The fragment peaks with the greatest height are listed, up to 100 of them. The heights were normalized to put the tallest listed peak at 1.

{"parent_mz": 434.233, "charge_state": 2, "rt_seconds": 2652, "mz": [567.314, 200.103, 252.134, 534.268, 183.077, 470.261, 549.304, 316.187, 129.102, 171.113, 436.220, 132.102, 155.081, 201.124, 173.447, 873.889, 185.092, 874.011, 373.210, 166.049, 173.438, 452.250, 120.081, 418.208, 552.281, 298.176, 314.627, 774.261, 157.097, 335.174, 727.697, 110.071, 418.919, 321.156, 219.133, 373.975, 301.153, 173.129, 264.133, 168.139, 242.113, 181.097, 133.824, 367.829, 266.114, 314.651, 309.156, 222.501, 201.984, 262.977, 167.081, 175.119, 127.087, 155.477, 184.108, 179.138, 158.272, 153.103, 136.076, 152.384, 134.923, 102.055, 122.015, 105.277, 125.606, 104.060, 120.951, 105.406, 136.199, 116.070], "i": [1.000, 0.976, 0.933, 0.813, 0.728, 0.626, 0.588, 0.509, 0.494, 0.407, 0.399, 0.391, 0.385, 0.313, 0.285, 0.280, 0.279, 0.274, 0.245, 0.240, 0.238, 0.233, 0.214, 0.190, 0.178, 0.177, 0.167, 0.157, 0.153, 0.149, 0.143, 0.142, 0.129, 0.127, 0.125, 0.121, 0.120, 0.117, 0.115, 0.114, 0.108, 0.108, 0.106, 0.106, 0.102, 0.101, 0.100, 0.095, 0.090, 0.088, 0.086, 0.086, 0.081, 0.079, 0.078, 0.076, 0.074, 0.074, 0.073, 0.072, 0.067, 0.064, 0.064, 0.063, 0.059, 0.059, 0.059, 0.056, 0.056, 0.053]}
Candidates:
1) AQTPPGPSL (firm)
Backbone bonds with an ion: 7 of 8; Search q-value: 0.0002; From protein: Serine/arginine repetitive matrix protein 2 (SRRM2, Q9UQ35); Organism: Homo sapiens; Neutral mass: 866.451 Da; Stretches of unproven order: A1-Q2
Marked peaks:
* 127.087 = PG-CO internal
* 132.102 = y1
* 155.081 = PG internal
* 157.097 = PS-CO internal
* 167.081 = PS-H2O internal
* 183.077 = b2-NH3
* 185.092 = PS internal
* 200.103 = b2
* 201.124 = y2-H2O
* 219.133 = y2
* 242.113 = GPS internal
* 252.134 = PPG internal
* 298.176 = y3-H2O
* 301.153 = b3
* 316.187 = y3
* 373.210 = y4
* 436.220 = PPGPS internal
* 452.250 = y5-H2O
* 470.261 = y5
* 534.268 = b6-H2O
* 549.304 = y6-H2O
* 552.281 = b6
* 567.314 = y6

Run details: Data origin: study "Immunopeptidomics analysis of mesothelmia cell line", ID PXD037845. The origin of the sample is Homo sapiens. The peptides were not produced by a protease digestion step. These spectra were measured on Orbitrap Fusion.